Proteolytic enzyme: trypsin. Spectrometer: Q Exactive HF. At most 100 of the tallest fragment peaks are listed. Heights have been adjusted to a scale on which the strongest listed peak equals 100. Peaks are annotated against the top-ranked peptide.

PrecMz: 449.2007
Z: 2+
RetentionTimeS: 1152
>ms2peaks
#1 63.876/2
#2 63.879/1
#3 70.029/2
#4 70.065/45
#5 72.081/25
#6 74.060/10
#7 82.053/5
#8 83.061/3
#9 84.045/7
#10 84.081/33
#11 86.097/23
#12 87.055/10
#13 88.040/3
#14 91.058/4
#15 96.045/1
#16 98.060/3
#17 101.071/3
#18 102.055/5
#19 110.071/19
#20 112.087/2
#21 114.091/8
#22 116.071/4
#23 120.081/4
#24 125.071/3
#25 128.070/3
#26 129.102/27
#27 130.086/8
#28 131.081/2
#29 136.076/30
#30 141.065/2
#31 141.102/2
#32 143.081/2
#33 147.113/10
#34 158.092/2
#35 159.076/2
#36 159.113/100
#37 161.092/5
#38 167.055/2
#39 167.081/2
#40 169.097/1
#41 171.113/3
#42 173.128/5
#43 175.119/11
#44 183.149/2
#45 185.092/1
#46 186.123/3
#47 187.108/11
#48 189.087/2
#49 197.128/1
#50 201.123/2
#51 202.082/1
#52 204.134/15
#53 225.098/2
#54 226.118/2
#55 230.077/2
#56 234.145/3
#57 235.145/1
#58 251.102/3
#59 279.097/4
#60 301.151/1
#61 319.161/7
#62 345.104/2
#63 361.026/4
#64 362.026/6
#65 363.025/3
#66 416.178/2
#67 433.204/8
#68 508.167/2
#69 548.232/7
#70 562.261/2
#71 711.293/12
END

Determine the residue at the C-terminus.
K = lysine.

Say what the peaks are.
147.113 = y1, 204.134 = y2, 319.161 = y3, 433.204 = y4, 548.232 = y5, 711.293 = y6, 187.108 = b2, 129.102 = y1-H2O, 130.086 = y1-NH3, 186.123 = y2-H2O, 301.151 = y3-H2O, 416.178 = y4-NH3, 169.097 = b2-H2O, 159.113 = a2, 202.082 = DN-CO internal, 230.077 = DN internal, 251.102 = YD-CO internal, 279.097 = YD internal, 345.104 = DND internal, 508.167 = YDND internal, 72.081 = imm. V, 84.081 = imm. K-NH3, 87.055 = imm. N, 88.040 = imm. D, 136.076 = imm. Y

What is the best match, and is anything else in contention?
SVYDNDGK
Posterior probability: 0.99

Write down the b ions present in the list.
b2.

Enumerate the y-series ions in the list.
y1, y2, y3, y4, y5 and y6.

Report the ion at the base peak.
The ion a2 accounts for m/z 159.113: the first 2 residues (SV), charge 1+, minus CO.

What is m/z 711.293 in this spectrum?
It is y6 at m/z 711.293: the last 6 residues (YDNDGK), charge 1+.